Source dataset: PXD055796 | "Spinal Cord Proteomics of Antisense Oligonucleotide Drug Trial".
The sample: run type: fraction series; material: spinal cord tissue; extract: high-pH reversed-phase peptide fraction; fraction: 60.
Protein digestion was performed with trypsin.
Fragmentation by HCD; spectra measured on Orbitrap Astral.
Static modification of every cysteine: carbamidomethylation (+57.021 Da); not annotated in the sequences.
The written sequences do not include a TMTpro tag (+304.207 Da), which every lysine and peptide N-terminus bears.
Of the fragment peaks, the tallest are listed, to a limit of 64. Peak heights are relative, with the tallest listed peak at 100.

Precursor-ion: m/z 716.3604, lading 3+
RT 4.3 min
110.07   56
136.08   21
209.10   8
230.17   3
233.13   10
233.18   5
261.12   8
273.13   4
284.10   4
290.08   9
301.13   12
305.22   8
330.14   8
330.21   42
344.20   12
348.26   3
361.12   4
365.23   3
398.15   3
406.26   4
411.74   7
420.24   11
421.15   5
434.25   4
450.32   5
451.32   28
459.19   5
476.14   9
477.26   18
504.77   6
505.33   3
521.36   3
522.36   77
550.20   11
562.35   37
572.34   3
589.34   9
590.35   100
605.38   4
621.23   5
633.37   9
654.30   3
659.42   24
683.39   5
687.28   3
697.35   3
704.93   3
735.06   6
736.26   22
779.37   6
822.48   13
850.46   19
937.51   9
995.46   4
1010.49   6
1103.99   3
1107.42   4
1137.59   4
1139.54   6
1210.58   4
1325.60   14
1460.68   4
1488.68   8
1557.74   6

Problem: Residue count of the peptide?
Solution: The peptide has 13 residues.

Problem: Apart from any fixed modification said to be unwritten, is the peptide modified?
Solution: No reportable modification.

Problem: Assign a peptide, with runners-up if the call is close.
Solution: DGLPYCEADYHAK (very high, 99%)

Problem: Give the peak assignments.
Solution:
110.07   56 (imm. H)
136.08   21 (imm. Y)
209.10   8 (int(HA))
230.17   3 (?)
233.13   10 (int(PY-CO))
233.18   5 (?)
261.12   8 (int(PY))
273.13   4 (int(YH-CO))
284.10   4 (?)
290.08   9 (int(CE))
301.13   12 (int(YH))
305.22   8 (tag ion)
330.14   8 (?)
330.21   42 (y3++)
344.20   12 (?)
348.26   3 (?)
361.12   4 (int(CEA))
365.23   3 (?)
398.15   3 (?)
406.26   4 (?)
411.74   7 (y4++)
420.24   11 (b1)
421.15   5 (int(PYC))
434.25   4 (?)
450.32   5 (?)
451.32   28 (y1)
459.19   5 (?)
476.14   9 (int(CEAD))
477.26   18 (b2)
504.77   6 (y6++)
505.33   3 (y2-NH3)
521.36   3 (?)
522.36   77 (y2)
550.20   11 (int(PYCE))
562.35   37 (a3)
572.34   3 (b3-H2O)
589.34   9 (?)
590.35   100 (b3)
605.38   4 (?)
621.23   5 (int(PYCEA))
633.37   9 (?)
654.30   3 (?)
659.42   24 (y3)
683.39   5 (?)
687.28   3 (?)
697.35   3 (?)
704.93   3 (?)
735.06   6 (?)
736.26   22 (int(PYCEAD))
779.37   6 (y10++)
822.48   13 (y4)
850.46   19 (b5)
937.51   9 (y5)
995.46   4 (?)
1010.49   6 (b6)
1103.99   3 (?)
1107.42   4 (?)
1137.59   4 (y7)
1139.54   6 (b7)
1210.58   4 (b8)
1325.60   14 (b9)
1460.68   4 (y9)
1488.68   8 (b10)
1557.74   6 (y10)

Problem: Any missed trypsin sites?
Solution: None were missed.

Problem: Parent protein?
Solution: Actin-binding LIM protein 2 (ABLIM2, Q6H8Q1), residues 195 to 207.

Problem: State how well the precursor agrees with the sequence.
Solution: Using the theoretical m/z of 716.3623, one obtains an error of -2.6 ppm.

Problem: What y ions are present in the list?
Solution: y1, y2, y3, y4, y5, y6, y7, y9 and y10.